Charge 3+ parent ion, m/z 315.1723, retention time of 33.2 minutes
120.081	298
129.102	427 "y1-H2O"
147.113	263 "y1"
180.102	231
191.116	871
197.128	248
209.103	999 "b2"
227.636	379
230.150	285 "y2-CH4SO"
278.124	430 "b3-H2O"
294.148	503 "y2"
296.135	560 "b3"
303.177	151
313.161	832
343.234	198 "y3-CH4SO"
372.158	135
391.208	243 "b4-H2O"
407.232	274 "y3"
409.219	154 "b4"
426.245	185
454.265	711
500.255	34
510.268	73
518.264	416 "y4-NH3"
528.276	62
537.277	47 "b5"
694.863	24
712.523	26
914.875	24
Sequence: AHSIQIM[+15.9949]K
Chance of being right: 0.99
Monoisotopic mass: 942.4957 Da
Mass error: -0.7 ppm
Explained intensity: 53%
Bonds covered: 6 of 7
Taxon: Homo sapiens
Measured neutral mass: 942.495 Da
Residues whose order the peaks leave open: A1-H2

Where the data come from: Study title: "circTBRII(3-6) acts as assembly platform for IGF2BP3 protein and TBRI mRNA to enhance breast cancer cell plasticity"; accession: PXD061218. Organism(s): Homo sapiens. Experimental condition: strain: MDA-MB-231; material: cell lysate; extract: RNA pull-down with biotinylated antisense probe, on-bead tryptic digest. Protease for the digest: trypsin. Spectra from Orbitrap Exploris 480, fragmentation method HCD.